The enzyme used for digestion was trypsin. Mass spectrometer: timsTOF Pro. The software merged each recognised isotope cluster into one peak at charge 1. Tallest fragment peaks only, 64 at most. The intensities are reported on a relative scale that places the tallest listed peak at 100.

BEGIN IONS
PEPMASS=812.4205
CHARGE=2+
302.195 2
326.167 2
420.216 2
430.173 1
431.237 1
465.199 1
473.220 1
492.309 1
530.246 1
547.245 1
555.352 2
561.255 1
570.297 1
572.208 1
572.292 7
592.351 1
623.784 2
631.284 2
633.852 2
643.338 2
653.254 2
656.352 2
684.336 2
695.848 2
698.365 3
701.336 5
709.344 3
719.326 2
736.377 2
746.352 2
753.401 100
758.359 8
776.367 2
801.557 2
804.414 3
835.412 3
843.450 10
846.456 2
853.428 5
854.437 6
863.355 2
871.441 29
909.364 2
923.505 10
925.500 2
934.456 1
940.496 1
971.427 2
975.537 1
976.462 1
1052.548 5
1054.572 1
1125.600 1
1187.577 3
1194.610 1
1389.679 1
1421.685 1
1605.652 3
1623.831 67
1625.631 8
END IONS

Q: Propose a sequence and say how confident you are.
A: VEEK[hydroxyisobutyryl]EGIPPQQQR 0.90

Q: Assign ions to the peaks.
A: y3 at 431.24, int(EK[hydroxyisobutyryl]EG) at 530.25, b4 at 572.29, y10++ at 633.85, y5 at 656.35, y11++ at 698.37, b5 at 701.34, y6-NH3 at 736.38, y6 at 753.40, b6 at 758.36, a7 at 843.45, b7-H2O at 853.43, b7 at 871.44, y8 at 923.51, y9 at 1052.55, parent at 1623.83

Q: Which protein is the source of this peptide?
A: Ubiquitin-like protein NEDD8 (Nedd8, P29595), residues 30 to 42.

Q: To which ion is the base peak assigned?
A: The peak at m/z 753.401 is y6: the last 6 residues (PPQQQR), charge 1+.

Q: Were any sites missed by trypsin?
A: Missed cleavages: none.